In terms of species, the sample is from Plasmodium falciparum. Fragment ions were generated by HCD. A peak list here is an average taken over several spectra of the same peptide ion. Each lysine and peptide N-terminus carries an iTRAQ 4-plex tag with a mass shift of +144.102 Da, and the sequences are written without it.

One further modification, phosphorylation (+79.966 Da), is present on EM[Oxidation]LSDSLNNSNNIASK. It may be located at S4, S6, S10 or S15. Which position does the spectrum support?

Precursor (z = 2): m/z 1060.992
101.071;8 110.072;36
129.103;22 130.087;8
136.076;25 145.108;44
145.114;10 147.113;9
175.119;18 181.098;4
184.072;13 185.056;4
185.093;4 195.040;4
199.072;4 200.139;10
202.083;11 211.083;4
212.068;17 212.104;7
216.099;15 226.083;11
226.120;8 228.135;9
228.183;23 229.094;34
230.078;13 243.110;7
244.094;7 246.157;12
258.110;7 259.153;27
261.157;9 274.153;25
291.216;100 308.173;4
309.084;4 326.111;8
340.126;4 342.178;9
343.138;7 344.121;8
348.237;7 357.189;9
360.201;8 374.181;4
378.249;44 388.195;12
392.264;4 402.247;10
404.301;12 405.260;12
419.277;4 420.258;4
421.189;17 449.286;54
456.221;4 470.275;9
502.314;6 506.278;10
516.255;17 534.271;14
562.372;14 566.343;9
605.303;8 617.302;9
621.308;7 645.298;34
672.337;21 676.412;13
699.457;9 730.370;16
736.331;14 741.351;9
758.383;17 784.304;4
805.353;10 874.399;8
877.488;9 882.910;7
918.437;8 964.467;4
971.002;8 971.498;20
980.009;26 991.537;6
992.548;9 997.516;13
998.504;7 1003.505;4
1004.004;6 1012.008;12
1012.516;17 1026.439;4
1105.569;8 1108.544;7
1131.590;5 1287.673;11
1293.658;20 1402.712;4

The site is S6, that is, EM[Oxidation]LSDS[Phospho]LNNSNNIASK. The assignment to S6 agrees with b4 at 621.308 and b5 at 736.331, while the assignment to S4 does not. Evidence: y7 at 877.488, y8 at 991.537 and y9 at 1105.569. Fits S6. Does not fit S10. The assignment to S6 agrees with y2 at 378.249, y3 at 449.286 and y4 at 562.372, while the assignment to S15 does not.

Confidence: 0.99
Annotation: tag ion (145.108) | a1 (246.157) | b1 (274.153) | y1 (291.216) | int LNN (342.178) | b2-CH4SO (357.189) | y2 (378.249) | b2 (421.189) | y3 (449.286) | b3-CH4SO (470.275) | a3 (506.278) | b3 (534.271) | y4 (562.372) | b4 (621.308) | b5-CH4SO (672.337) | y5 (676.412) | b5 (736.331) | b6-H3PO4 (805.353) | y7 (877.488) | b7-H3PO4 (918.437) | y8 (991.537) | precursor-H3PO4++ (1012.008) | precursor-H3PO4++ isotope (1012.516) | y9 (1105.569) | y11-H3PO4 (1287.673) | y12-H3PO4 (1402.712)